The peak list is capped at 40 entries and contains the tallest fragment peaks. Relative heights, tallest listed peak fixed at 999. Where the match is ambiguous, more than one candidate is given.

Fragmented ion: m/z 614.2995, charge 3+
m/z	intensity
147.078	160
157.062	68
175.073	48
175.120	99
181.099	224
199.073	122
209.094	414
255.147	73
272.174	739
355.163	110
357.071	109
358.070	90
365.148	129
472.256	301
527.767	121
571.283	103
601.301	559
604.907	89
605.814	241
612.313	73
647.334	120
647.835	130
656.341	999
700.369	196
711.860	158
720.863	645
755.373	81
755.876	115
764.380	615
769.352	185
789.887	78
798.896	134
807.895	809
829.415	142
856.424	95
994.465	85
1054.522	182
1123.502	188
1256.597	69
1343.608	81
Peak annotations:
m/z 175.120: y1
m/z 272.174: y2
m/z 472.256: y4
m/z 601.301: y5
m/z 700.369: y6
m/z 829.415: y7
m/z 1054.522: y9
m/z 527.767: y9++
m/z 605.814: y10++
m/z 656.341: y11++
m/z 720.863: y12++
m/z 764.380: y13++
m/z 807.895: y14++
m/z 856.424: y15++
m/z 571.283: y15+++
m/z 255.147: y2-NH3
m/z 647.334: y11-H2O++
m/z 647.835: y11-NH3++
m/z 711.860: y12-H2O++
m/z 755.373: y13-H2O++
m/z 798.896: y14-H2O++
m/z 209.094: b2-H2O
m/z 769.352: b7-H2O
m/z 994.465: b9-H2O
m/z 1123.502: b10-H2O
m/z 147.078: internal SS-CO
m/z 157.062: internal SS-H2O
m/z 175.073: internal SS
m/z 355.163: internal PQE
m/z 755.876: y13-H2O++ 13C
Top candidate: EPSSETRPQEVEAEPR
Estimated confidence: firm
Alternatives: nothing close
PTMs: none; Monoisotopic mass: 1839.8599 Da; Mass error: +9.1 ppm; Intensity explained: 88%; Backbone bonds with an ion: 13 of 15; Protein match: Probable N-acetyltransferase 16 (NAT16, Q8N8M0); Measured neutral mass: 1839.877 Da; Residues whose order the peaks leave open: P8-Q9, A13-E14

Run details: The biological material was derived from Homo sapiens. Fragmentation was carried out by HCD.